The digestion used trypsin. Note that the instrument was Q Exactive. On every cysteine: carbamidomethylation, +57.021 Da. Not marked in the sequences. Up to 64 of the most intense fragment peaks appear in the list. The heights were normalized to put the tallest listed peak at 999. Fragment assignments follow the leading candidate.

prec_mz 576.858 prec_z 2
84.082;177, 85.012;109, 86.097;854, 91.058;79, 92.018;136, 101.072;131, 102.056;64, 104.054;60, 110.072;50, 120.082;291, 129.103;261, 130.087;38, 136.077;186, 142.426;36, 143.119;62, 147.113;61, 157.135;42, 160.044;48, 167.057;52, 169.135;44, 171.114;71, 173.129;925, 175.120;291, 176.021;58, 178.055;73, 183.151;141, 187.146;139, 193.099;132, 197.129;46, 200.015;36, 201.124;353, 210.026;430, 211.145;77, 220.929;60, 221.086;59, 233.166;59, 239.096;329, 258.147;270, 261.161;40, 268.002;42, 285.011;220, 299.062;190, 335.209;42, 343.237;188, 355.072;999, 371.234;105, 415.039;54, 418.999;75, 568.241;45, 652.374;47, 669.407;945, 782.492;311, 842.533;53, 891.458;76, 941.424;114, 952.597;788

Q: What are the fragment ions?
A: 175.12 y1 +R | 669.41 y6 | 335.21 y6^2 | 782.49 y7 +L | 952.60 y9 +GL | 201.12 b2 +TV | 258.15 b3 +G | 371.23 b4 +L | 173.13 a2 | 343.24 a4 | 143.12 int. GL-28 | 171.11 int. GL | 183.15 int. LP-28 | 211.15 int. LP | 86.10 L/I immonium

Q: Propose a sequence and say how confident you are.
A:
1. TVGLLPNVLAR 99%